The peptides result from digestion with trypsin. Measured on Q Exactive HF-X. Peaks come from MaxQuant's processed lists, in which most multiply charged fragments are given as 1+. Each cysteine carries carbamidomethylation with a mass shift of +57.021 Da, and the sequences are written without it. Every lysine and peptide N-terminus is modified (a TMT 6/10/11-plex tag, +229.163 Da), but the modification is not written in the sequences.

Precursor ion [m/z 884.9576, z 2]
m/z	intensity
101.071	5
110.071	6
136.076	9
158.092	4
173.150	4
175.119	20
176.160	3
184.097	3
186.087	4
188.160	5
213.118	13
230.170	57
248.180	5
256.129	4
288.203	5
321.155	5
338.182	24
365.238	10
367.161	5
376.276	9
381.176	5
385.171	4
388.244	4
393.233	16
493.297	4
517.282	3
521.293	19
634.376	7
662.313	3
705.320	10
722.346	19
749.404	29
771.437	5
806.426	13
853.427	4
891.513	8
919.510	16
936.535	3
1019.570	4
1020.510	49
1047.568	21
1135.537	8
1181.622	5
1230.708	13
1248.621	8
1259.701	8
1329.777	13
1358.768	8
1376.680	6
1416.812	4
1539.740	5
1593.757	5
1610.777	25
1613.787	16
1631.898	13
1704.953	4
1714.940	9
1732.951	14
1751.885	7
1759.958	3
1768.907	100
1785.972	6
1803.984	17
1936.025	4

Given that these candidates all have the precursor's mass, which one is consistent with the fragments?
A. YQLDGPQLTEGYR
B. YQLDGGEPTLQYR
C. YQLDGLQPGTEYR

C, which is YQLDGLQPGTEYR.

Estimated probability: 0.99
Peaks accounted for:
y1	175.119
y2	338.182
y6	722.346
y9	1020.510
y10	1135.537
y11	1248.621
y12	1376.680
b1	393.233
b2	521.293
b3	634.376
b4	749.404
b5	806.426
b6	919.510
b7	1047.568
y1-NH3	158.092
y2-NH3	321.155
y6-NH3	705.320
a1	365.238
a2	493.297
a6	891.513
a7	1019.570
parent	1768.907
PGT internal	256.129
PGTE internal	385.171
Q immonium	101.071
Y immonium	136.076
cleaved tag	230.170